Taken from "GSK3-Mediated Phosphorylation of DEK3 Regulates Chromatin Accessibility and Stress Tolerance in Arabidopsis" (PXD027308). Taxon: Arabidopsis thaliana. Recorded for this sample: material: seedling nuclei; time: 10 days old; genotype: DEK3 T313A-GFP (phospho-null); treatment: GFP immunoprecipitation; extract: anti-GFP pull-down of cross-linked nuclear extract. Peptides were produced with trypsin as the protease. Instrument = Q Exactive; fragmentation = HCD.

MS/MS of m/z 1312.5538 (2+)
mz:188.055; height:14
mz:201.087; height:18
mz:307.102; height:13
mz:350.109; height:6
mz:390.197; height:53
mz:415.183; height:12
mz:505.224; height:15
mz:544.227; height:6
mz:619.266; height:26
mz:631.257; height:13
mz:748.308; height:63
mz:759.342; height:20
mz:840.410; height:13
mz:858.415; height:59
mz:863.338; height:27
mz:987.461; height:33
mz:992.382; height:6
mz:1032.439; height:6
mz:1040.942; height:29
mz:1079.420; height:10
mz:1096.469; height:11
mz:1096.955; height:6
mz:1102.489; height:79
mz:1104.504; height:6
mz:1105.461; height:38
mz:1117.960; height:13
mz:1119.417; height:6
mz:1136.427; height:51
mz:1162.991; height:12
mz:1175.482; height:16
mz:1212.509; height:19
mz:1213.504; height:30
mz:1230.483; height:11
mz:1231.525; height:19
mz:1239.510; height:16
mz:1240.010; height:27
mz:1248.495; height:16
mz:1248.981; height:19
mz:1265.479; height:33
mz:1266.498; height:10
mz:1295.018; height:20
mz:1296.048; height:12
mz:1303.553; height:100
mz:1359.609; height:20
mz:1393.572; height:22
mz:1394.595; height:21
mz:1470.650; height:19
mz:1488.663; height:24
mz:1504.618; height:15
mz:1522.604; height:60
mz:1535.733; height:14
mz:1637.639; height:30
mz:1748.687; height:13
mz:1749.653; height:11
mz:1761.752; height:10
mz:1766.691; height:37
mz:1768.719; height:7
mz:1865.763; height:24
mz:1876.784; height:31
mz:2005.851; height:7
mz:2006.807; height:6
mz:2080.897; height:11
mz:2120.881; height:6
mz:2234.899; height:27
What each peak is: 390.197 (y3), 505.224 (y4), 619.266 (y5), 748.308 (y6), 863.338 (y7), 992.382 (y8), 1079.420 (y9), 1136.427 (y10), 1265.479 (y11), 1393.572 (y12), 1522.604 (y13), 1637.639 (y14), 1766.691 (y15), 1865.763 (y16), 2080.897 (y18), 1040.942 (y18^2+), 1105.461 (y19^2+), 1162.991 (y20^2+), 1212.509 (y21^2+), 201.087 (b2), 415.183 (b4), 544.227 (b5), 631.257 (b6), 759.342 (b7), 858.415 (b8), 987.461 (b9), 1102.489 (b10), 1231.525 (b11), 1359.609 (b12), 1488.663 (b13), 1761.752 (b16), 1876.784 (b17), 2005.851 (b18), 2234.899 (b20), 1117.960 (b20^2+), 1239.510 (b22^2+), 1119.417 (y10-17), 1504.618 (y13-18), 1748.687 (y15-18), 1749.653 (y15-17), 1032.439 (y18-17^2+), 1096.469 (y19-18^2+), 1096.955 (y19-17^2+), 840.410 (b8-18), 1213.504 (b11-18), 1470.650 (b13-18), 1230.483 (b22-18^2+), 1303.553 (precursor-18^2+), 1240.010 (b22^2+ isotope)
Ranked matches:
  AEVDESKVEDEKEGSEDENDNEK - almost certain, 99%
Chemical formula: C103H162N28O52; Theoretical neutral mass: 2623.0893 Da; Cleavages seen: 20 of 22; Observed mass: 2623.093 Da; Stretches of unproven order: A1-E2, N21-E22